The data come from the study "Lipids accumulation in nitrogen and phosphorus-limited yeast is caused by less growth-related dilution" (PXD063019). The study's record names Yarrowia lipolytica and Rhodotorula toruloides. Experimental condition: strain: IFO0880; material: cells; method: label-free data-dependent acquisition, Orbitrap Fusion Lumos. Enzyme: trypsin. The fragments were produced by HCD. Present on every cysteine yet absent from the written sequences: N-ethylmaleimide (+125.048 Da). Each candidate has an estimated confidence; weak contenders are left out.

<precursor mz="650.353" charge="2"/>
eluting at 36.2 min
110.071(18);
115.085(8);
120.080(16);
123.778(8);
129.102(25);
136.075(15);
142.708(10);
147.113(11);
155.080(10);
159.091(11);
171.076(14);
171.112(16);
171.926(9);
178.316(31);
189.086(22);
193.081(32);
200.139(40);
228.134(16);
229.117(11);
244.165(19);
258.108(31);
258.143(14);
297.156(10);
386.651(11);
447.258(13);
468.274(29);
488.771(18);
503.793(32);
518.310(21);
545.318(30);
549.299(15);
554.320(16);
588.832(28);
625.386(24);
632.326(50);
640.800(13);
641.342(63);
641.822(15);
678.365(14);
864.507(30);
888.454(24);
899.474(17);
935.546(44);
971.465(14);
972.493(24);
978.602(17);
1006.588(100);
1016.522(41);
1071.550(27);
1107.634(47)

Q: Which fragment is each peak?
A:
* 193.081 = y2
* 888.454 = y10
* 1016.522 = y12
* 171.112 = b2
* 625.386 = b7
* 864.507 = b10
* 935.546 = b11
* 468.274 = b11++
* 1006.588 = b12
* 503.793 = b12++
* 1107.634 = b13
* 554.320 = b13++
* 545.318 = b13-H2O++
* 588.832 = b14-H2O++
* 641.342 = p-H2O++
* 171.076 = int TS-H2O
* 189.086 = int TS
* 228.134 = int GLG

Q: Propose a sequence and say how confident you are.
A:
1. LGLGAGRPAAAATSS | almost certain

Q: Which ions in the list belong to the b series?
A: b2, b7, b10, b11, b12 and b13.

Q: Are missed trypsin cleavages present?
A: None.

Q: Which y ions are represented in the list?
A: y2, y10 and y12.